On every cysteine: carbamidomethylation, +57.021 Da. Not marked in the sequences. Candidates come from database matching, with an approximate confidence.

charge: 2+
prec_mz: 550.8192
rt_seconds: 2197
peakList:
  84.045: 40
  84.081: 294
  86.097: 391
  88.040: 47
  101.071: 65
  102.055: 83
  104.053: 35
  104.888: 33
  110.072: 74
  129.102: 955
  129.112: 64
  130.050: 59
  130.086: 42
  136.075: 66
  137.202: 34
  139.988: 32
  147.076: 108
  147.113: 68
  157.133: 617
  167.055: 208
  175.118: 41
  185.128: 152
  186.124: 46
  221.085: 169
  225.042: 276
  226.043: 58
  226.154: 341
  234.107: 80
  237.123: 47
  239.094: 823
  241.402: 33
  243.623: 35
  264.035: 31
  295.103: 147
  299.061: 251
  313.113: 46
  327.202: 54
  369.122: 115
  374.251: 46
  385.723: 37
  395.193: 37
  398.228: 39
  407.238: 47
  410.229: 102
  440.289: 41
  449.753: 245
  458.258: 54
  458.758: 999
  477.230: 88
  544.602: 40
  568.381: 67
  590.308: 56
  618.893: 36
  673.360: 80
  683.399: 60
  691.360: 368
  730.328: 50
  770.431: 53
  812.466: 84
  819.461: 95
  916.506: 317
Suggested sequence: AIPKTLKDSQ (0.99)
PTMs: none; Chemical formula: C48H85N13O16; Bonds covered: 7 of 9; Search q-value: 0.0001; Protein: Small ribosomal subunit protein uS15m (MRPS15, P82914); Location: 248-257; Protein's organism: Homo sapiens; Precursor neutral mass: 1099.624 Da; Residues whose order the peaks leave open: A1-I2, K7-D8
Interpreted peaks: 84.045 (immonium Q-17), 84.081 (immonium K-17), 86.097 (immonium L/I), 88.040 (immonium D), 101.071 (immonium Q), 130.050 (y1-17), 147.076 (y1), 157.133 (a2), 185.128 (b2), 226.154 (int(PK)), 234.107 (y2), 327.202 (int(PKT)), 410.229 (y7^2), 449.753 (y8-18^2), 458.258 (int(TLKD)), 458.758 (y8^2), 477.230 (y4), 568.381 (int(PKTLK)), 590.308 (y5), 673.360 (y6-18), 691.360 (y6), 819.461 (y7), 916.506 (y8)

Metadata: The study's record names Homo sapiens and Mus musculus. Proteins were cut into peptides with trypsin. The measurements were made on Q Exactive.